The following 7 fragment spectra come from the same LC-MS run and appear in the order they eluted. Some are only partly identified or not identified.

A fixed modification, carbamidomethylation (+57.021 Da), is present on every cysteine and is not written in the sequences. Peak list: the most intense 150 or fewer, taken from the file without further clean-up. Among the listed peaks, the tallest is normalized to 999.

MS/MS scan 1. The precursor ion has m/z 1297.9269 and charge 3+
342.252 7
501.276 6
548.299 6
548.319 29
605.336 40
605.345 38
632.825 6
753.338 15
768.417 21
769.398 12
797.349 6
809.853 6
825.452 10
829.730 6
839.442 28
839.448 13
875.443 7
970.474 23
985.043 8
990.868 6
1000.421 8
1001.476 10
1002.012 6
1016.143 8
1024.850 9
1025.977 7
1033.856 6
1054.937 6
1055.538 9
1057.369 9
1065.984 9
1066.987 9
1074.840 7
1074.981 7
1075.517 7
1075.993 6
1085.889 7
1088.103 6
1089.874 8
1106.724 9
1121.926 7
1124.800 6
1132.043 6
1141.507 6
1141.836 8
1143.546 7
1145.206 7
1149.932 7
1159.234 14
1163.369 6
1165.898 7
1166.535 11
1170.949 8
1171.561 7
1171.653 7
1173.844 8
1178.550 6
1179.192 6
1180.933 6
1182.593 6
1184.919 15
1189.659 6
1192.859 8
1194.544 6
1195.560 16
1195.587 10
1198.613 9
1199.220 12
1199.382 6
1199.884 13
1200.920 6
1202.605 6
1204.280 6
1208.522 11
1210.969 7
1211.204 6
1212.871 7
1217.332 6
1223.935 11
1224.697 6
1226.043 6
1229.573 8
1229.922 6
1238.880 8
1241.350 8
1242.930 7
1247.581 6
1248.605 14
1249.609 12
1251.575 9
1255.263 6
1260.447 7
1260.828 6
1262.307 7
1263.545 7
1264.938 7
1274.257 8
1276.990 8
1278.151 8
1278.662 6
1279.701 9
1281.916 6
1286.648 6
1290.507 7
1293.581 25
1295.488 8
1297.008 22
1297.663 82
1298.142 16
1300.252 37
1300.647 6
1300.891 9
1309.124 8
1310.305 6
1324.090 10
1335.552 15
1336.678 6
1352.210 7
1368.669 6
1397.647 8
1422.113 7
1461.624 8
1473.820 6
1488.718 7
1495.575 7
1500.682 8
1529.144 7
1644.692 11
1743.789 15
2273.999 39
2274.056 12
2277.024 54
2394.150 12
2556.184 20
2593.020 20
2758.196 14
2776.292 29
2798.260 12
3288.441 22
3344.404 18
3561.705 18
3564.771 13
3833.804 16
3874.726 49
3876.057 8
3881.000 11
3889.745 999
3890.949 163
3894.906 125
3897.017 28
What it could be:
1. YHYYEYTTDVGLISEGASVEGFYNYMAYGPIYR (confidence 90%)
Ions assigned:
2273.999 y20
605.345 y5
548.319 y4
839.442 y7
970.474 y8
768.417 y6
3344.404 b29
753.338 b12 2+
1743.789 y14
1335.552 b10
1065.984 b19-H2O 2+
1461.624 b25 2+
1074.981 b19 2+
1247.581 y10

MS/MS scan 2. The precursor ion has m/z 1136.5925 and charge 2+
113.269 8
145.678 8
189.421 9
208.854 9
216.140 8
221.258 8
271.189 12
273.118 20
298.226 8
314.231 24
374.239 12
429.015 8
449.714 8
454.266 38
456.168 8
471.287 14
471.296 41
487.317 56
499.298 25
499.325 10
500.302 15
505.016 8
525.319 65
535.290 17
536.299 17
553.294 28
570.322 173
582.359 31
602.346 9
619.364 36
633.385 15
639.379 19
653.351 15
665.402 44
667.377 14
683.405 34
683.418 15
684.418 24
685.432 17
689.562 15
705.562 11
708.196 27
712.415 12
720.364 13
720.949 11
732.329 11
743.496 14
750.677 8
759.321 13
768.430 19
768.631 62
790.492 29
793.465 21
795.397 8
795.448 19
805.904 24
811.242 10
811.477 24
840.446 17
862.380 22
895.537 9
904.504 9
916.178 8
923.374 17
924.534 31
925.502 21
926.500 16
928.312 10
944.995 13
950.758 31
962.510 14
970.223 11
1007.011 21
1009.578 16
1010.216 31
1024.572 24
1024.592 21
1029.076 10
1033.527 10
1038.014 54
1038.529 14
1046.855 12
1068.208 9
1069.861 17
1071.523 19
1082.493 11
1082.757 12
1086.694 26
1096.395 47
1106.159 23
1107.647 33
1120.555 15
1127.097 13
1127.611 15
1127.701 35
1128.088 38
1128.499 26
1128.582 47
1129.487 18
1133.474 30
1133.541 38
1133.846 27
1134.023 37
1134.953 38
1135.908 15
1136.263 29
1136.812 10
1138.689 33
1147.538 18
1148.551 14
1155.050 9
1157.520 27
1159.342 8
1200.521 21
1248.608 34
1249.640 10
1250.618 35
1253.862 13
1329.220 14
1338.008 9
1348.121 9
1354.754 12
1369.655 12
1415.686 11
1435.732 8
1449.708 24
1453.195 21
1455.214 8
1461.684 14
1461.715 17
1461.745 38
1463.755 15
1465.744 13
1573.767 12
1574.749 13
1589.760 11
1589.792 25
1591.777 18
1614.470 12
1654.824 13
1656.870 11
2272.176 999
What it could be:
1. TGNLIAIQNVTDEDGLMIINK (confidence 90%)
Ions assigned:
2272.176 precursor
570.322 b6
487.317 y4
1128.582 precursor-NH3 2+ iso1
665.402 b7-H2O
1128.088 precursor-NH3 2+
683.405 b7
1248.608 y11
553.294 b6-NH3
1589.792 y14
1024.572 b10
811.477 b8
925.502 b9
793.465 b8-H2O
273.118 b3
1461.715 y13
926.500 b9 iso1
1654.824 b16
374.239 y3
795.397 y14 2+

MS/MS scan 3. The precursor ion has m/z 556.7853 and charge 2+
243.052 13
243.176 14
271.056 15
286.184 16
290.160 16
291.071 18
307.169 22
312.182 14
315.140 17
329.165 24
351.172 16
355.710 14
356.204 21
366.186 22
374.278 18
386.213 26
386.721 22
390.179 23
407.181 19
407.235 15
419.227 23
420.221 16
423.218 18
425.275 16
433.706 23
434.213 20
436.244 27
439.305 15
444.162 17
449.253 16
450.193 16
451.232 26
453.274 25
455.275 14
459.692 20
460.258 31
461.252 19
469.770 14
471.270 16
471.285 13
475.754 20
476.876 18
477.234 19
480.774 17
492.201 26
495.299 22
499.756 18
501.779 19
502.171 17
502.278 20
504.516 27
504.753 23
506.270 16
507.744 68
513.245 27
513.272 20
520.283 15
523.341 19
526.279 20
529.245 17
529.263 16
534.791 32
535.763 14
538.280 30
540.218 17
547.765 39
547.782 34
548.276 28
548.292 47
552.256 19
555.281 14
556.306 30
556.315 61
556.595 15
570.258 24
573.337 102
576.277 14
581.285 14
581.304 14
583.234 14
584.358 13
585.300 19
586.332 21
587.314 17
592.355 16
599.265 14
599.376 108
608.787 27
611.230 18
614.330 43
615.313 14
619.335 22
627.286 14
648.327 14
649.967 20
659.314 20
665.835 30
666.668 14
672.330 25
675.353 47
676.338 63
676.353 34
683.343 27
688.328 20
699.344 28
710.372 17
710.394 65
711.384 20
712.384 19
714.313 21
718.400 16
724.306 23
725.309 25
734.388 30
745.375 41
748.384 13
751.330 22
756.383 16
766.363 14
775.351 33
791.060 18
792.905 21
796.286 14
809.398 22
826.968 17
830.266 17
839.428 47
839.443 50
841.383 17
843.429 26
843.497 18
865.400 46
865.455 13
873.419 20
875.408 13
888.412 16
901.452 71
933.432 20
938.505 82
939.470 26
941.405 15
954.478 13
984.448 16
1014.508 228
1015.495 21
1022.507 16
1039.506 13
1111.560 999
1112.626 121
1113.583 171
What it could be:
1. SSVEHLGVER (confidence 90%)
Ions assigned:
573.337 y5
938.505 y8
710.394 y6
839.443 y7
547.782 precursor-H2O 2+
460.258 y4
548.276 precursor-NH3 2+
504.753 y9-NH3 2+
513.272 y9 2+
420.221 y7 2+

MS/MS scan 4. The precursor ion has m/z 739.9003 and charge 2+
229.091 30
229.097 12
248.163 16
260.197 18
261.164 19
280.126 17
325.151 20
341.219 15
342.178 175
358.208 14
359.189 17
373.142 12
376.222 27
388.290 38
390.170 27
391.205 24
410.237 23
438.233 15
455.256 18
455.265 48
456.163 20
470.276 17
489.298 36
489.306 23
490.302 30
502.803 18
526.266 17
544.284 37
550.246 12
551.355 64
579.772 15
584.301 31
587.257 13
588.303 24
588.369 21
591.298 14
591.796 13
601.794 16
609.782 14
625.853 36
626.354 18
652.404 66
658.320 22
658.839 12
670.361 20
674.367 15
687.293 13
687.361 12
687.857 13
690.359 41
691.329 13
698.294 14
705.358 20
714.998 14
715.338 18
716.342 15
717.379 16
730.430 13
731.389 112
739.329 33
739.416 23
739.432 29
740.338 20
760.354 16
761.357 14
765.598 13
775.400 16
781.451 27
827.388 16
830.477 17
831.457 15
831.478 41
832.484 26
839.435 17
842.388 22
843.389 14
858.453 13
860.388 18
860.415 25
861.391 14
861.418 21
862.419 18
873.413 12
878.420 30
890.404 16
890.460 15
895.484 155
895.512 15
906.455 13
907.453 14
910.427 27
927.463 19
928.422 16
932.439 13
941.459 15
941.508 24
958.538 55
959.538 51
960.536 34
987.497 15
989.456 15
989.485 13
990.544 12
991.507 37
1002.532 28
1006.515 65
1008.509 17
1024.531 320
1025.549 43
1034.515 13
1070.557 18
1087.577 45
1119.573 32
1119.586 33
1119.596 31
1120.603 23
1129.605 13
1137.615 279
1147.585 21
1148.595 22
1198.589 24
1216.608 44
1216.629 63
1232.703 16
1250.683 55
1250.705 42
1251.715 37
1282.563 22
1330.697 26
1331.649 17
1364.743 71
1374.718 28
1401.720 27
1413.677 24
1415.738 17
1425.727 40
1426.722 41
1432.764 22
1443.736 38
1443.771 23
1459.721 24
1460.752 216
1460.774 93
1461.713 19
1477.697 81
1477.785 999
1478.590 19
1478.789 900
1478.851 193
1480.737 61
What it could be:
1. NNLLENETYKLK (confidence 99%)
Ions assigned:
1478.789 precursor
1024.531 y8
1137.615 y9
342.178 b3
895.484 y7
731.389 precursor-NH3 2+
1364.743 y11
652.404 y5
1006.515 y8-H2O
551.355 y4
455.265 b4
1250.705 y10
388.290 y3
1251.715 y10 iso1
625.853 y10 2+
584.301 b5
1119.596 y9-H2O
229.091 b2
910.427 b8-H2O
781.451 y6
1120.603 y9-H2O iso1
325.151 b3-NH3
260.197 y2
626.354 y10 2+ iso1
1232.703 y10-H2O
827.388 b7
601.794 b10-NH3 2+
674.367 y11-NH3 2+
438.233 b4-NH3
341.219 int NLL
Apparently also in the isolation window: FLEQQNQVLQTK/2 at m/z 738.40, with y3 376.222, y4 489.306, y5 588.369, y7 830.477, y8 958.538

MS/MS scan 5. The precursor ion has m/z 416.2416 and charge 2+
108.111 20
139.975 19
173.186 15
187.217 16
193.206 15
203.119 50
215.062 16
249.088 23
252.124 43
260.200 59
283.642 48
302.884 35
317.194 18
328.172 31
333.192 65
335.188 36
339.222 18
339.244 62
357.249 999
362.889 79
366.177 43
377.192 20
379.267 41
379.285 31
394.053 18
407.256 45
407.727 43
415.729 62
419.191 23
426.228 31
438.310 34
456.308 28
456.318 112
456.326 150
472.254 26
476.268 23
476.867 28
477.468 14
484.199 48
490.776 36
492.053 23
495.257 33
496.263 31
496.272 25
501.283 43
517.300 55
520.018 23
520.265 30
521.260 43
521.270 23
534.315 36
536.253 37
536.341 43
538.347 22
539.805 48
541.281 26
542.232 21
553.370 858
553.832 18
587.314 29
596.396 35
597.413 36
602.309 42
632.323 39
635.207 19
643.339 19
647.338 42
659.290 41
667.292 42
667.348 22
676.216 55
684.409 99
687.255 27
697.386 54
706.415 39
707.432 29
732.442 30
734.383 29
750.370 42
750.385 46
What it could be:
1. FMPVPIK (confidence 99%)
Ions assigned:
357.249 y3
553.370 y5
456.318 y4
684.409 y6
260.200 y2
407.727 precursor-NH3 2+
536.341 y5-NH3
438.310 y4-H2O

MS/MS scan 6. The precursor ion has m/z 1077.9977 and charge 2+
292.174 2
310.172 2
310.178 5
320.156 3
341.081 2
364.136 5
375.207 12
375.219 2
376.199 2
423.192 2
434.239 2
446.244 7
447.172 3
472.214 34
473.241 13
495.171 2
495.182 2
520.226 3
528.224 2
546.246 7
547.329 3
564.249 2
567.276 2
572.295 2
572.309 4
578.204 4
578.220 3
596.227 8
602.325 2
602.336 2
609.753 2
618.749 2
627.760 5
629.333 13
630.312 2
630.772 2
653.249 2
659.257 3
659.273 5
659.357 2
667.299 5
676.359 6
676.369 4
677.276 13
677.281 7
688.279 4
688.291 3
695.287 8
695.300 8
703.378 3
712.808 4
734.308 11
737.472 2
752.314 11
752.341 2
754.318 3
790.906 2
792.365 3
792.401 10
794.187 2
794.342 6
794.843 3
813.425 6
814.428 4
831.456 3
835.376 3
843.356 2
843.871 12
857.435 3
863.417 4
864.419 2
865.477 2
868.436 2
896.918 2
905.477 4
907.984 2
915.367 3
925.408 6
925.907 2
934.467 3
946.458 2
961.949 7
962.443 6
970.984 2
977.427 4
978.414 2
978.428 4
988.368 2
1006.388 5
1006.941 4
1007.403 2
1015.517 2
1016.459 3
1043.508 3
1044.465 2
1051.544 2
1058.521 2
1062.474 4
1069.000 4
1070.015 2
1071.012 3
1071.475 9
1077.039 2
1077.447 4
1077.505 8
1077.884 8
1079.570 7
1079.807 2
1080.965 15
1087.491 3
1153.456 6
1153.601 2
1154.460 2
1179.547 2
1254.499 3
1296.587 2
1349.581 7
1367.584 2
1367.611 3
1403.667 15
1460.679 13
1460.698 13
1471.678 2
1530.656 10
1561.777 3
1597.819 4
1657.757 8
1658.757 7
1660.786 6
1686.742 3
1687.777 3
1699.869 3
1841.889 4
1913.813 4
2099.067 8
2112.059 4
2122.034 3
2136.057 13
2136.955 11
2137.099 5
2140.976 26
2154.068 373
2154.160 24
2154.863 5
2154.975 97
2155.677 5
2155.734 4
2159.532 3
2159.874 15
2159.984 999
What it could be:
1. TMMMTVGPQTVDCTGVAPMK (confidence 60%)
2. anything else (confidence 40%)
Ions assigned:
2154.975 precursor
1403.667 y13
1460.679 y14
677.276 b6-H2O
375.207 y3
734.308 b7-H2O
752.314 b7
695.287 b6
596.227 b5
446.244 y4
961.949 y18 2+
962.443 y18 2+ iso1
1660.786 y16
364.136 b3
667.299 a6
977.427 b9
863.417 y8
1069.000 precursor-H2O 2+
978.428 b9 iso1
578.220 b5-H2O
703.378 y7
864.419 y8 iso1
602.336 y6
495.171 b4

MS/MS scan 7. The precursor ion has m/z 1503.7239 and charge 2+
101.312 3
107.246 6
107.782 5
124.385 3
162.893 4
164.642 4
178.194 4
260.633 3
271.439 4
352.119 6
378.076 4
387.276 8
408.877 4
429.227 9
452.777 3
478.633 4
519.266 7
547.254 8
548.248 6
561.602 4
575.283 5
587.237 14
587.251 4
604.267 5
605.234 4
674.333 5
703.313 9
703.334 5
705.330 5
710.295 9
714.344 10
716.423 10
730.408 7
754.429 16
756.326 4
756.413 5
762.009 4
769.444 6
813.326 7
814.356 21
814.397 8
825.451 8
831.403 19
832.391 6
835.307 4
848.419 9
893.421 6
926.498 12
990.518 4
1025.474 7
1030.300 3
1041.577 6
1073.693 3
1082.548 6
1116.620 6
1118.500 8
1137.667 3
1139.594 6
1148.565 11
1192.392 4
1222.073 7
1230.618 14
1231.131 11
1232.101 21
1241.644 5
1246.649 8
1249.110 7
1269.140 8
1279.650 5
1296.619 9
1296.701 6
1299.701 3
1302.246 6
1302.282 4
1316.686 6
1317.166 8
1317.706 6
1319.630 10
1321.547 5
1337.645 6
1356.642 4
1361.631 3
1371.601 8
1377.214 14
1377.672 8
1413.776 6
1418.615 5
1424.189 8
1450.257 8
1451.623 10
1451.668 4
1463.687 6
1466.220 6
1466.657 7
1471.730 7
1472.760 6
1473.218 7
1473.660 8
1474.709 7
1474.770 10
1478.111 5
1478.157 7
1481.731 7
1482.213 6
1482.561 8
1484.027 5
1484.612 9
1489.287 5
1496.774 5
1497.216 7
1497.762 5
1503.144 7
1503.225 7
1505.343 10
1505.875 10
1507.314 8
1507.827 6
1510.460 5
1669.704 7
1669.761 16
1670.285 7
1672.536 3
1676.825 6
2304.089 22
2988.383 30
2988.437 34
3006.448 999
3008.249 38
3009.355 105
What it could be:
1. NFDGIGVGAPNGNYYNGTIEQAPNLPWK (confidence 60%)
2. anything else (confidence 40%)
Ions assigned:
3006.448 precursor
2304.089 y21
831.403 b9
754.429 y6
1230.618 y23 2+
587.237 b6-NH3
547.254 b5
825.451 y7
1222.073 y23-NH3 2+
1025.474 b11-NH3
1082.548 y9
1296.701 y11
604.267 b6
703.334 b7
1279.650 y11-NH3

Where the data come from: The sample comes from Chryseobacterium nematophagum. The sample: material: culture supernatant (secreted proteins); time: overnight culture; extract: TCA precipitation. Protease: trypsin. Instrument for these spectra: timsTOF HT.